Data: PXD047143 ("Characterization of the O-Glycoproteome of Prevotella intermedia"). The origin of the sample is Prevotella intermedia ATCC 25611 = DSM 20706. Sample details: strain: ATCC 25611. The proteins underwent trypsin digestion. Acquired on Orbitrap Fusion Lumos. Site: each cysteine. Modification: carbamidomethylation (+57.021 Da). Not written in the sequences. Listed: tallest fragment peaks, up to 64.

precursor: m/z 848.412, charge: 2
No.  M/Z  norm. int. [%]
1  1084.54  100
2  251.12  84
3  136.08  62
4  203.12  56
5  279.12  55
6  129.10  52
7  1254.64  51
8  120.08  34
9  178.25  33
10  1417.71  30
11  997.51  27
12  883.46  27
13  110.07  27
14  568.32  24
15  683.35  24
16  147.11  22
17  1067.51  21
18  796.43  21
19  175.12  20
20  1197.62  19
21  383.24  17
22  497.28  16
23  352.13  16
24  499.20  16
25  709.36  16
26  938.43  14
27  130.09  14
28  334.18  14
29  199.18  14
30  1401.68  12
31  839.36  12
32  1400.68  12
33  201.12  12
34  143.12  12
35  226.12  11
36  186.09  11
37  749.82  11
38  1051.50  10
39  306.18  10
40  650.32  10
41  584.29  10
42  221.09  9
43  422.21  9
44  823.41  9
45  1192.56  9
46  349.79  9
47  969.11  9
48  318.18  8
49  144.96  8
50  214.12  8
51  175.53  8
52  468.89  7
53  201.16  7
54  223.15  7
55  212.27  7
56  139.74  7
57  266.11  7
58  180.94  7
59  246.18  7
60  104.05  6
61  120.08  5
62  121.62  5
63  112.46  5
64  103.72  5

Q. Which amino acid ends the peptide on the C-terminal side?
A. Lysine (K)

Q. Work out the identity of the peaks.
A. 147.11 = y1 | 246.18 = y2 | 383.24 = y3 | 497.28 = y4 | 568.32 = y5 | 683.35 = y6 | 796.43 = y7 | 883.46 = y8 | 997.51 = y9 | 1084.54 = y10 | 1197.62 = y11 | 1254.64 = y12 | 1417.71 = y13 | 709.36 = y13^2+ | 279.12 = b2 | 499.20 = b4 | 129.10 = y1-H2O | 130.09 = y1-NH3 | 1067.51 = y10-NH3 | 1400.68 = y13-NH3 | 251.12 = a2 | 186.09 = internal AN | 201.12 = internal LS | 221.09 = internal YG | 334.18 = internal YGL | 352.13 = internal MYG | 422.21 = internal ANHV | 104.05 = imm(M) | 110.07 = imm(H) | 120.08 = imm(F) | 136.08 = imm(Y) | 1401.68 = y13-NH3 isotope

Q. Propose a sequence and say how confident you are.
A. FMYGLSNSLDANHVK, probability 99%